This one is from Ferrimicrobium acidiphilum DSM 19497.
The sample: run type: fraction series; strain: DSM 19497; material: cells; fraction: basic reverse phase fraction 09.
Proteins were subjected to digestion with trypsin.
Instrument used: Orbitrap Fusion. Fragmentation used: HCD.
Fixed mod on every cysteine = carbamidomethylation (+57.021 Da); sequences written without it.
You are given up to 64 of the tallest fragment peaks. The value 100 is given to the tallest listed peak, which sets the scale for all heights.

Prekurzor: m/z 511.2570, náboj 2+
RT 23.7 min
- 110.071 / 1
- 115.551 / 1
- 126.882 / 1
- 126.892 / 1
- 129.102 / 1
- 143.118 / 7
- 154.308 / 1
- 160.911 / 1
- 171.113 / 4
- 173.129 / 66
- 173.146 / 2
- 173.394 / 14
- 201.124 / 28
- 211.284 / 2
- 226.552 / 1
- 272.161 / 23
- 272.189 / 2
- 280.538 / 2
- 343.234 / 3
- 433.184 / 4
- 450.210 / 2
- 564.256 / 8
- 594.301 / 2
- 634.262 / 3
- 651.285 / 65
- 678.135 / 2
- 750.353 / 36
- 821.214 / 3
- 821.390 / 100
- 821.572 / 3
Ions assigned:
143.118,internal-AV-CO
171.113,internal-AV
173.129,a2
201.124,b2
272.161,b3
433.184,y3-NH3
450.210,y3
564.256,y4
634.262,y5-NH3
651.285,y5
750.353,y6
821.390,y7
Peptide call: SIAVSNW[Dioxidation]GR
Confidence: strong, 85%
PTMs: dioxidation on W7 | Chemical formula: C43H68N14O15 | Precursor error: +0.6 ppm | Share of listed intensity explained: 89% | Bonds covered: 5 of 8 | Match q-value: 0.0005 | Source protein: Oligopeptide-binding protein AppA (appA2, A0A0D8FSY8)